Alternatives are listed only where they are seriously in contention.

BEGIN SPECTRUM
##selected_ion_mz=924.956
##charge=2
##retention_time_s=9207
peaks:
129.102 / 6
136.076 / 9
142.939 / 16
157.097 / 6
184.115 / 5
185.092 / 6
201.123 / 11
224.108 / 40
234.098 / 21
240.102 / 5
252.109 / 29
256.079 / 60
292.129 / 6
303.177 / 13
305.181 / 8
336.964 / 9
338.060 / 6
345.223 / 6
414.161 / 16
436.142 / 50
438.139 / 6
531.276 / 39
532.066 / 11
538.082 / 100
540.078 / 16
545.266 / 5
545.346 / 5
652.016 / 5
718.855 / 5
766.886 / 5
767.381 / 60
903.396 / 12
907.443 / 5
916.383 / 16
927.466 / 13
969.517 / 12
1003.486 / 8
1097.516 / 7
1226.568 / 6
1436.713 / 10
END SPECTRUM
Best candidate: DISPPLEW(+3.99)YNVPEGTK
P(correct): 40%
Other possibilities: none
Annotation: 129.102 [y(1)-18], 136.076 [immonium Y], 201.123 [a(2)], 305.181 [y(3)], 531.276 [y(5)], 718.855 [y(12)^2], 767.381 [y(13)^2], 907.443 [y(8)], 1097.516 [y(9)], 1226.568 [y(10)], 1436.713 [y(12)]

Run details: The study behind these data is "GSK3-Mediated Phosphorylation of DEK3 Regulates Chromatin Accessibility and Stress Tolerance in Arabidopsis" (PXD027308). Organism(s): Arabidopsis thaliana. Experimental condition: material: seedling nuclei; time: 10 days old; genotype: DEK3 T313D-GFP (phospho-mimic); treatment: GFP immunoprecipitation; extract: anti-GFP pull-down of cross-linked nuclear extract. Peptides were produced with trypsin as the protease. MS/MS on Q Exactive, fragmentation by HCD.